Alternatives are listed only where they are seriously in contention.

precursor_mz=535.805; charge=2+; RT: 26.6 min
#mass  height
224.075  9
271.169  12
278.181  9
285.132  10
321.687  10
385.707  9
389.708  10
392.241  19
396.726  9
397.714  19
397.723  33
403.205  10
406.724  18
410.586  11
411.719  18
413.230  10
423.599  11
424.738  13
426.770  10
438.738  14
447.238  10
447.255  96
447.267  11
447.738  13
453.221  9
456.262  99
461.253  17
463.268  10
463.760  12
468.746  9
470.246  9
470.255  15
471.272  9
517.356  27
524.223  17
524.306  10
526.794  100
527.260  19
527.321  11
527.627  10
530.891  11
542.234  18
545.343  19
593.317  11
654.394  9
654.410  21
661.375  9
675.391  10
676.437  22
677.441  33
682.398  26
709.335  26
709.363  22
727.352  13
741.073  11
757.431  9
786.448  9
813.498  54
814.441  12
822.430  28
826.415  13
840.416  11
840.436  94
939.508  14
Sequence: EQHFKGLVL
Posterior probability: 99%
Modifications: none; Formula: C50H79N13O13; Theoretical neutral mass: 1069.5920 Da; Bonds covered: 6 of 8; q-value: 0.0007; Protein match: Albumin (Alb, P07724); Location: 40-48; Taxon: Mus musculus
Marked peaks: 676.437 y6 | 813.498 y7 | 542.234 b4 | 727.352 b6 | 840.436 b7 | 939.508 b8 | 470.255 b8^2 | 524.223 b4-H2O | 709.335 b6-H2O | 822.430 b7-H2O | 411.719 b7-H2O^2 | 461.253 b8-H2O^2 | 526.794 precursor-H2O^2 | 413.230 internal-HFK

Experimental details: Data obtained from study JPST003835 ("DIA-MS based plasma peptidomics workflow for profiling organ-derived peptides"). Taxon: Mus musculus. Experimental condition: material: liver; extract: endogenous peptide extract. Sample preparation did not include digestion with a protease. The spectra were recorded on timsTOF HT.